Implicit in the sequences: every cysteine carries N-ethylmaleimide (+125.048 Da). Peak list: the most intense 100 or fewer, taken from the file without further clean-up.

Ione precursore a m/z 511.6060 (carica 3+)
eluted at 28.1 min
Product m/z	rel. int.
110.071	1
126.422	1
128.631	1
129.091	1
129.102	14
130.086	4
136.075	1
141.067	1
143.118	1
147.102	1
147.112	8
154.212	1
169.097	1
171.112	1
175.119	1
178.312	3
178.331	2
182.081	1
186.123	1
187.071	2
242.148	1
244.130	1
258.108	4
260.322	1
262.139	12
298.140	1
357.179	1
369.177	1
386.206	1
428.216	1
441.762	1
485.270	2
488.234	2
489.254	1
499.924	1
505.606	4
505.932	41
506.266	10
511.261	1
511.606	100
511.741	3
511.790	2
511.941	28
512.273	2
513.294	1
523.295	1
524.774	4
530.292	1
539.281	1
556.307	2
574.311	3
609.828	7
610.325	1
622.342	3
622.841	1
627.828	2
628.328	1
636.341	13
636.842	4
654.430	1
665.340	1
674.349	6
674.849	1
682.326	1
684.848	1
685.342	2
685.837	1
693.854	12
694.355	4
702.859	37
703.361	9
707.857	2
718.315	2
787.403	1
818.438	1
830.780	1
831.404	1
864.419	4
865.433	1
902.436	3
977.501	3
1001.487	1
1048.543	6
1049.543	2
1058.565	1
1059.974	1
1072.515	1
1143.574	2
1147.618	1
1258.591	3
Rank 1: KGEAVALGRYPEDK
How sure: secure
Theoretical neutral mass: 1531.7995 Da
Cleavages seen: 11 of 13
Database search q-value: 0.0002
Precursor neutral mass: 1531.796 Da
Annotated peaks:
129.10,y1-H2O
130.09,y1-NH3
136.08,Imm-Y
143.12,internal AV-CO
147.11,y1
169.10,b2-NH3
171.11,internal AV
186.12,b2
187.07,internal GE
242.15,internal AVA
244.13,y2-H2O
258.11,internal GEA
262.14,y2
298.14,b3-NH3
357.18,internal GEAV
369.18,b4-NH3
386.21,b4
441.76,b9 2+
485.27,b5
488.23,y4
489.25,y8 2+
505.61,parent-H2O 3+
505.93,parent-NH3 3+
506.27,parent-NH3 3+ isotope
511.61,parent 3+
511.94,parent 3+ isotope
512.27,parent 3+ 2nd isotope
523.30,b10 2+
524.77,y9 2+
539.28,b6-NH3
556.31,b6
574.31,y10 2+
609.83,y11 2+
610.33,y11 2+ isotope
627.83,b12-NH3 2+
628.33,b12-NH3 2+ isotope
636.34,b12 2+
636.84,b12 2+ isotope
665.34,y12-H2O 2+
674.35,y12 2+
674.85,y12 2+ isotope
684.85,b13-H2O 2+
685.34,b13-NH3 2+
693.85,b13 2+
694.36,b13 2+ isotope
702.86,y13 2+
703.36,y13 2+ isotope
864.42,y7
977.50,y8
1048.54,y9
1049.54,y9 isotope
1147.62,y10

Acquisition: The study's record names Yarrowia lipolytica and Rhodotorula toruloides. Sample conditions: strain: IFO0880; material: cells; method: label-free data-dependent acquisition, Orbitrap Fusion Lumos. Digest: trypsin. The method of fragmentation was HCD.